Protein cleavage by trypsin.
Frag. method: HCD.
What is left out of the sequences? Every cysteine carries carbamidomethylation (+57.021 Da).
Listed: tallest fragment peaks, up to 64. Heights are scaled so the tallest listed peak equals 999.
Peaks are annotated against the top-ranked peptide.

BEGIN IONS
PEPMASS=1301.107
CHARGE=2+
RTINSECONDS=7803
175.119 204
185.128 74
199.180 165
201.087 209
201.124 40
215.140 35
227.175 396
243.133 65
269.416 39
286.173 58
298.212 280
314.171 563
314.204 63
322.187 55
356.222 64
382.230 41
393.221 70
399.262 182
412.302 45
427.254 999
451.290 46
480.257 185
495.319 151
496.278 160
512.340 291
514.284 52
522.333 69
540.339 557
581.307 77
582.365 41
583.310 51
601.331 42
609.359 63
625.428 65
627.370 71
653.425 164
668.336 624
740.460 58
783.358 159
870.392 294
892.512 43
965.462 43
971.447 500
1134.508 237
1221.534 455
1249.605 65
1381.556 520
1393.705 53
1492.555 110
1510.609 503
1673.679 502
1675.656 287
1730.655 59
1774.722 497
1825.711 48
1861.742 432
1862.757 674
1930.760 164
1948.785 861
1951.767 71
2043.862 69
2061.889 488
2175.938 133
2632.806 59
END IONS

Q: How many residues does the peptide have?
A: 23 residues.

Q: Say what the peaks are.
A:
y_1 175.12
internal LA 185.13
a_2 199.18
internal AE 201.09
internal LS 201.12
internal EI-CO 215.14
b_2 227.18
internal EI 243.13
b_3 298.21
internal LAE 314.17
y_2 322.19
y_3 393.22
a_4 399.26
b_4 427.25
y_4 480.26
b_5-H2O 522.33
b_5 540.34
y_5 581.31
a_6 625.43
b_6 653.43
y_6 668.34
b_7 740.46
y_7 783.36
y_8 870.39
y_9 971.45
y_10 1134.51
y_11 1221.53
y_12 1381.56
y_13 1510.61
y_14 1673.68
y_15 1774.72
y_16 1861.74
y_16 isotope 1862.76
y_17-H2O 1930.76
y_17 1948.79
y_18-H2O 2043.86
y_18 2061.89

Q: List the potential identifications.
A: LLAEILSSTYECSYTSDSTSAFR (secure)

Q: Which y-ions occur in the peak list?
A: y1, y2, y3, y4, y5, y6, y7, y8, y9, y10, y11, y12, y13, y14, y15, y16, y17 and y18.

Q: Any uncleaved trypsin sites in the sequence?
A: Zero missed sites.